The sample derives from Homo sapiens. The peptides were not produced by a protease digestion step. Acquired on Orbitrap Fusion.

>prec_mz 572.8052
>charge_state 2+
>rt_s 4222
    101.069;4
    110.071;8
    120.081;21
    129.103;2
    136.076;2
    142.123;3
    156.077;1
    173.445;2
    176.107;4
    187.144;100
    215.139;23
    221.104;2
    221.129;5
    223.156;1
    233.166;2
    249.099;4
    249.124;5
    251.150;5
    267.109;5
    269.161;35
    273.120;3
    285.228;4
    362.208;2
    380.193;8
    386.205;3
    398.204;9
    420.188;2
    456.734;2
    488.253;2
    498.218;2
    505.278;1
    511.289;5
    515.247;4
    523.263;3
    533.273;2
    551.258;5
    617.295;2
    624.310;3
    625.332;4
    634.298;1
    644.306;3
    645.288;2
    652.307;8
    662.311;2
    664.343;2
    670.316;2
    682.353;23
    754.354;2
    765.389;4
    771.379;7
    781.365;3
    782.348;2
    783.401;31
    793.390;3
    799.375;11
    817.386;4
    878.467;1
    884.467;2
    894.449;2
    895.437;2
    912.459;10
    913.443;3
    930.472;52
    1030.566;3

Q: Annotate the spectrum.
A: y2 269.16, y3 398.20, y4 511.29, y5 625.33, y6 682.35, y7 783.40, y8 930.47, b2 215.14, b3 362.21, y2-H2O 251.15, y3-H2O 380.19, y6-H2O 664.34, y7-H2O 765.39, y8-H2O 912.46, y8-NH3 913.44, y8-H2O++ 456.73, b6-NH3 617.30, a2 187.14, internal-FT-CO 221.13, internal-EH-H2O 249.10, internal-FT 249.12, internal-EH 267.11, internal-TGN 273.12, internal-TGNL 386.21, internal-FTGN 420.19, immonium H 110.07, immonium F 120.08

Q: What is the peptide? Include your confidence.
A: TLFTGNLEHL
Posterior probability: 99%
Lower-ranked matches: -

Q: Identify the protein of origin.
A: Low-density lipoprotein receptor-related protein 2 (LRP2, P98164), residues 1912 to 1921.